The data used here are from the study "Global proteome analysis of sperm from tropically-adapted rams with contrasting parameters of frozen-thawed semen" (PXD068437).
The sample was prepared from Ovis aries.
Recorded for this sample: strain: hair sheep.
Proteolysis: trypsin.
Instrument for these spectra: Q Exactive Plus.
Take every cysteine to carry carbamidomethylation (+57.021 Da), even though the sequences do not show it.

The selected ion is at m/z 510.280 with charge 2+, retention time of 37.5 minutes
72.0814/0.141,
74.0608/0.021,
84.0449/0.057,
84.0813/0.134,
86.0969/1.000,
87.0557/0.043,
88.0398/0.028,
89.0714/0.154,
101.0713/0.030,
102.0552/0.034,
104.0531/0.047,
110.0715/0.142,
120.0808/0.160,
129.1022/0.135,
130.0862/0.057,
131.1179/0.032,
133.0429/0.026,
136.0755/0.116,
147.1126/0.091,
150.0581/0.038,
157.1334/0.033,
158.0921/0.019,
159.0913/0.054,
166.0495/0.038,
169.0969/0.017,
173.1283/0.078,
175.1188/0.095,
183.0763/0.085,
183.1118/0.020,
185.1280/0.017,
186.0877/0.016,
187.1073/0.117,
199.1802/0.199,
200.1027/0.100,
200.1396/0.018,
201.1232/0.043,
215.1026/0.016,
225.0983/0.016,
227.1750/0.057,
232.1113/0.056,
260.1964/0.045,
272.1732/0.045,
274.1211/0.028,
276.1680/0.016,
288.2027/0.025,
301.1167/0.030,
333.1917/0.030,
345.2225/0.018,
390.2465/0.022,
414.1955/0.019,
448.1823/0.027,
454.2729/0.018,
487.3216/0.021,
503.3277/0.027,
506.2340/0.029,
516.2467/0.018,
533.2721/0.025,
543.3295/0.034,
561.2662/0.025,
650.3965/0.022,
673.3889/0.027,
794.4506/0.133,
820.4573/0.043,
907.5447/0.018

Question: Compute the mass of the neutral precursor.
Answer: In daltons, 1018.545, from (m/z − 1.00728) × 2.

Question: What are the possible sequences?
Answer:
1) AQFGENILK	98%

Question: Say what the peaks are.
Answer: {"Imm-E-H2O": 84.0449, "Imm-K-NH3": 84.0813, "Imm-L/I": 86.0969, "Imm-N": 87.0557, "Imm-Q": 101.0713, "Imm-E": 102.0552, "Imm-F": 120.0808, "y1-H2O": 129.1022, "y1-NH3": 130.0862, "y1": 147.1126, "b2-NH3": 183.0763, "b2": 200.1027, "y2": 260.1964, "int. GEN": 301.1167, "int. GENI": 414.1955, "int. FGEN": 448.1823, "y4": 487.3216, "y6": 673.3889, "y7": 820.4573}
Probable second peptide in the scan: LLGSFLSKR/2 at m/z 510.81, with y1 175.1188, b2 227.1750, y3 390.2465, y4 503.3277, y5 650.3965, y7 794.4506